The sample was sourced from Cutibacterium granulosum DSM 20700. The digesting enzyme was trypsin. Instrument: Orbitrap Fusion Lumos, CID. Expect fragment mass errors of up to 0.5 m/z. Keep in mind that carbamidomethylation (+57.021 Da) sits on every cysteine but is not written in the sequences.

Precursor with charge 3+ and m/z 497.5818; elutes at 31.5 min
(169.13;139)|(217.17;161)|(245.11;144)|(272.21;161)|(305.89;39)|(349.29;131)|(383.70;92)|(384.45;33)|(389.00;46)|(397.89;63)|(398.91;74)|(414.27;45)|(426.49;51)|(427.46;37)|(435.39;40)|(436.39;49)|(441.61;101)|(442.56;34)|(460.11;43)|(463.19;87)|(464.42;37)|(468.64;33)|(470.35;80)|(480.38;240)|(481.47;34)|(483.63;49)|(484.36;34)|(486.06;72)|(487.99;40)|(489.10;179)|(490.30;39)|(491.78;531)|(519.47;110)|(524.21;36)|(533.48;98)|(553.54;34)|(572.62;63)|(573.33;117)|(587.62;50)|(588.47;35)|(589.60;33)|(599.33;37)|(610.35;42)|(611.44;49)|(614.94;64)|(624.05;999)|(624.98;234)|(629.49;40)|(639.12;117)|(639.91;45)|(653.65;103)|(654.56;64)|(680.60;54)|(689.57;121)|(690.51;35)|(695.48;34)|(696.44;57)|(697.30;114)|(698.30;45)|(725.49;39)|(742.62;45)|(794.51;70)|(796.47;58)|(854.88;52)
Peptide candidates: {"LMTVHLVSM[Oxidation]GCAR": "99%"}
Modified residues: oxidation on M9
Theoretical neutral mass: 1489.7204 Da
Share of listed intensity explained: 46%
Bonds covered: 7 of 12
From protein: Ribosomal protein uS12 methylthiotransferase RimO (rimO, U1FGD6)
Peaks accounted for: y4 = 463.19 | y5 = 610.35 | y6 = 697.30 | y6^2 = 349.29 | y7 = 796.47 | y10^2 = 573.33 | y11^2 = 624.05 | y12^2 = 689.57 | b2 = 245.11 | b6 = 695.48 | b7 = 794.51 | b8^2 = 441.61 | a2 = 217.17 | precursor-18^3 = 491.78 | y6 isotope = 698.30